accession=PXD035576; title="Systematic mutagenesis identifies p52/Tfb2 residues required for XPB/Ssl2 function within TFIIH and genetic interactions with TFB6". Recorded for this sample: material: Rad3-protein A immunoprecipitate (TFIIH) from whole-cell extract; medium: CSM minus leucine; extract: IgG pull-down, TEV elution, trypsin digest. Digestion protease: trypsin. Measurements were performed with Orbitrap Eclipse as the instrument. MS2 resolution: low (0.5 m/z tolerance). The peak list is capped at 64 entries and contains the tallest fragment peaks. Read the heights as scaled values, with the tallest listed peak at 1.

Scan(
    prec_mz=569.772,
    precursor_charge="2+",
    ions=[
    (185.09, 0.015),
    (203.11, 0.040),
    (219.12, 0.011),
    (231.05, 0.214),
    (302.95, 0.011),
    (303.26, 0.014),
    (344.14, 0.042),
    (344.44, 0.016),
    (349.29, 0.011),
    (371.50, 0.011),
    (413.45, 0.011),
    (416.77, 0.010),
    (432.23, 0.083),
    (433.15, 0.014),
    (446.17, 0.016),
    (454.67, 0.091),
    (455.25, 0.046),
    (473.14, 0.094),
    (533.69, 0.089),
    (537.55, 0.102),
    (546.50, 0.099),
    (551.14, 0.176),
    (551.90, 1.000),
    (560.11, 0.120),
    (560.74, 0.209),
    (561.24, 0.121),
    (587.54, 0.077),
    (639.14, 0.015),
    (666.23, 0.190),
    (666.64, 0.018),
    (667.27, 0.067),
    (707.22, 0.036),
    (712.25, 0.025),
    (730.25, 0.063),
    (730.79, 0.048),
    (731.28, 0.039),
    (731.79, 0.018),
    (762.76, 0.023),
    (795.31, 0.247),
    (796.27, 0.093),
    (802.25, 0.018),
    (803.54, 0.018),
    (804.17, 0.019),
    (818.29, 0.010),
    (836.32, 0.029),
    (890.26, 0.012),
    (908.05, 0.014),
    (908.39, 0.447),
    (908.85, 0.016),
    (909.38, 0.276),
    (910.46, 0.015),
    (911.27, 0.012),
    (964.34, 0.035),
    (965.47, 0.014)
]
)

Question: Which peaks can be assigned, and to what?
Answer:
* 432.23 = y3 +EQR
* 666.23 = y5 +SF
* 795.31 = y6 +E
* 908.39 = y7 +I
* 454.67 = y7++
* 231.05 = b2 +TE
* 344.14 = b3 +I
* 473.14 = b4 +E
* 560.11 = b5 +S
* 707.22 = b6 +F
* 836.32 = b7 +E
* 964.34 = b8 +Q
* 455.25 = b4-H2O
* 203.11 = a2
* 560.74 = precursor-H2O++
* 433.15 = y3 13C
* 796.27 = y6 13C
* 965.47 = b8 13C

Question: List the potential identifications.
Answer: TEIESFEQR [high, 99%]

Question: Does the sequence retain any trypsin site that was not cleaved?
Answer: None present.

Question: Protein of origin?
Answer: RNA polymerase II transcription factor B subunit 3 (TFB3, Q03290), residues 153 to 161.